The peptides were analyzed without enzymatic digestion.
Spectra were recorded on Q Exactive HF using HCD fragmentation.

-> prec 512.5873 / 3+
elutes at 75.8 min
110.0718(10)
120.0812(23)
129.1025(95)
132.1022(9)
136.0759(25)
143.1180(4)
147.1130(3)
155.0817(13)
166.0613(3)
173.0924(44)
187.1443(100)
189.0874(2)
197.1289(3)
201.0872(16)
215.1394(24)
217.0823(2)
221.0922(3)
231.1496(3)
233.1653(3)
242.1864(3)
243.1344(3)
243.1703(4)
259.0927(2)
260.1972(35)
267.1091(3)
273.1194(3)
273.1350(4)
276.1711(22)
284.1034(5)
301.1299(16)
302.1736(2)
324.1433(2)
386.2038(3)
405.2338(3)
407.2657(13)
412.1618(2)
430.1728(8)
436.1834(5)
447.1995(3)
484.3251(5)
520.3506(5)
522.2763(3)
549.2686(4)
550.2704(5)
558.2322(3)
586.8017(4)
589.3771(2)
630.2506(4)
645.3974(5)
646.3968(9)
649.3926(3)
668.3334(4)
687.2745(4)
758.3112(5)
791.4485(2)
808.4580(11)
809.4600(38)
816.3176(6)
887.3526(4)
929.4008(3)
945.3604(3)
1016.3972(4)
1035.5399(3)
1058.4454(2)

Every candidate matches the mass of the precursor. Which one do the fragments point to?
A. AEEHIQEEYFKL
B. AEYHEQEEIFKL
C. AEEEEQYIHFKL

(B)
Looking at matched b and y ions, we get 5 for A, 13 for B and 5 for C.

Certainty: 99%
Interpreted peaks: 132.1022 -> y1, 260.1972 -> y2, 407.2657 -> y3, 520.3506 -> y4, 649.3926 -> y5, 1035.5399 -> y8, 586.8017 -> y9^2, 668.3334 -> y10^2, 201.0872 -> b2, 630.2506 -> b5, 758.3112 -> b6, 887.3526 -> b7, 1016.3972 -> b8, 242.1864 -> y2-H2O, 243.1703 -> y2-NH3, 173.0924 -> a2, 412.1618 -> int EYH-H2O, 430.1728 -> int EYH, 558.2322 -> int YHEQ, 110.0718 -> imm(H), 120.0812 -> imm(F), 136.0759 -> imm(Y)